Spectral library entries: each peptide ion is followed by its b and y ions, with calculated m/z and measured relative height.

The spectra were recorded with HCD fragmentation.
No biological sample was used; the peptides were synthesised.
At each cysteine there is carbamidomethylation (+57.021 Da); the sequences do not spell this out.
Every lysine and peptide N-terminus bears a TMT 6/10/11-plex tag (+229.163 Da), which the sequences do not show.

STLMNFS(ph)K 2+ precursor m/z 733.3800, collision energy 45
317.202 63 b1+
376.276 53 y1+
418.250 100 b2+
531.334 74 b3+
662.374 40 b4+
776.417 31 b5+
923.486 5 b6+

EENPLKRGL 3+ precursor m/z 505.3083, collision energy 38
132.102 5 y1+
189.123 8 y2+
345.224 7 y3+
351.745 3 y4++
359.213 24 b1+
408.287 1 y5++
456.813 26 y6++
488.255 50 b2+
513.835 45 y7++
578.356 26 y8++
585.350 32 b6++
602.298 100 b3+
699.351 2 b4+
702.482 3 y4+
812.435 4 b5+
912.619 2 y6+

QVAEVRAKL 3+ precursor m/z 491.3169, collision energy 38
132.102 2 y1+
358.229 26 b1+
358.753 2 y4++
408.287 100 y5++
456.777 7 b6++
457.297 24 b2+
472.808 1 y6++
489.360 11 y2+
492.295 2 b7++
508.327 4 y7++
528.334 23 b3+
557.861 6 y8++
560.397 19 y3+
657.377 46 b4+
756.445 3 b5+

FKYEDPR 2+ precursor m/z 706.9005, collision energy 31
175.119 4 y1+
272.172 100 y2+
571.318 2 b5++
734.497 2 b2+
1026.602 2 b4+
1141.629 90 b5+

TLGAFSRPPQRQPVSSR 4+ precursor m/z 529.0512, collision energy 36
175.119 22 y1+
262.151 2 y2+
273.156 8 y5++
331.218 10 b1+
349.183 13 y3+
384.548 13 y10+++
415.236 2 y7++
436.581 1 y11+++
444.302 8 b2+
448.251 8 y4+
465.592 2 y12+++
479.265 3 y8++
480.947 34 b11+++
481.785 45 b7++
501.323 31 b3+
523.633 11 b12+++
527.791 15 y9++
530.311 2 b8++
545.304 49 y5+
557.301 7 y15+++
572.361 53 b4+
576.318 100 y10++
589.007 7 b14+++
594.996 10 y16+++
618.018 9 b15+++
642.867 10 b10++
647.029 17 b16+++
654.368 10 y11++
673.363 16 y6+
697.884 2 y12++
719.429 15 b5+
720.917 7 b11++
771.418 1 y13++
806.461 7 b6+
835.448 2 y15++
891.990 3 y16++

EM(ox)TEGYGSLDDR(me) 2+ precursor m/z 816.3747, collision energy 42
189.135 80 y1+
304.162 100 y2+
359.213 30 b1+
419.188 4 y3+
506.248 3 b2+
532.273 4 y4+
619.305 2 y5+
676.326 6 y6+
736.339 3 b4+
793.360 4 b5+
839.389 3 y7+
896.411 13 y8+
1013.445 1 b7+
1025.453 15 y9+
1126.501 4 y10+

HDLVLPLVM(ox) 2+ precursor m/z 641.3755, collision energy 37
166.053 37 y1+
265.122 34 y2+
347.708 12 b4++
367.229 6 b1+
378.206 2 y3+
404.250 11 b5++
452.776 9 b6++
475.258 19 y4+
482.256 36 b2+
588.343 2 y5+
595.340 58 b3+
694.409 100 b4+
807.493 86 b5+
904.545 6 b6+
1017.629 14 b7+
1116.698 2 b8+

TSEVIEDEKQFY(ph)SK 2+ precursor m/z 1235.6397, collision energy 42
331.218 26 b1+
376.276 40 y1+
418.250 19 b2+
463.308 27 y2+
547.292 100 b3+
646.361 55 b4+
706.337 10 y3+
745.411 7 b9++
759.445 21 b5+
853.406 17 y4+
888.488 10 b6+
1003.515 33 b7+
1004.489 9 b12++
1132.557 12 b8+
1489.815 8 b9+
1617.874 7 b10+

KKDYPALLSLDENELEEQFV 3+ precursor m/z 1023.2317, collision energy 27
118.086 9 y1+
265.155 46 y2+
393.213 16 y3+
522.256 9 y4+
530.360 62 b3++
611.892 23 b4++
695.937 12 b6++
752.479 32 b7++
809.021 66 b8++
852.537 36 b9++
909.079 36 b10++
966.592 70 b11++
1031.114 43 b12++
1059.713 12 b3+
1088.135 34 b13++
1152.656 100 b14++
1209.198 93 b15++
1273.720 93 b16++
1338.241 77 b17++
1402.270 34 b18++

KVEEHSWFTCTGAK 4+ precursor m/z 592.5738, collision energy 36
294.218 1 b1++
303.195 1 y4++
343.752 1 b2++
361.218 13 b5+++
376.276 51 y1+
383.210 2 y5++
390.229 24 b6+++
408.273 8 b3++
447.313 29 y2+
452.255 23 b7+++
472.794 28 b4++
501.278 10 b8+++
504.334 89 y3+
534.961 5 b9+++
541.324 53 b5++
584.840 100 b6++
605.382 61 y4+
677.880 25 b7++
751.414 13 b8++
765.413 31 y5+
801.938 10 b9++
866.460 23 y6+
944.582 6 b4+
1013.529 7 y7+
1081.641 2 b5+
1168.673 2 b6+

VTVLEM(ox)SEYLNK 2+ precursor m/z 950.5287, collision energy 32
329.239 11 b1+
376.276 6 y1+
430.286 10 b2+
490.319 8 y2+
529.355 11 b3+
603.403 5 y3+
642.439 9 b4+
766.466 5 y4+
771.481 9 b5+
895.509 4 y5+
918.517 100 b6+
982.541 5 y6+
1134.591 1 b8+
1258.619 1 y8+
1371.703 1 y9+
1571.819 1 y11+

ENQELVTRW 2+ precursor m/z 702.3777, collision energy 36
205.097 7 y1+
359.213 24 b1+
361.198 4 y2+
462.246 7 y3+
473.256 15 b2+
561.314 5 y4+
600.333 26 b8++
601.314 33 b3+
674.398 23 y5+
730.357 100 b4+
803.441 10 y6+
843.441 77 b5+
931.500 10 y7+
942.509 41 b6+
1043.557 19 b7+
1045.542 35 y8+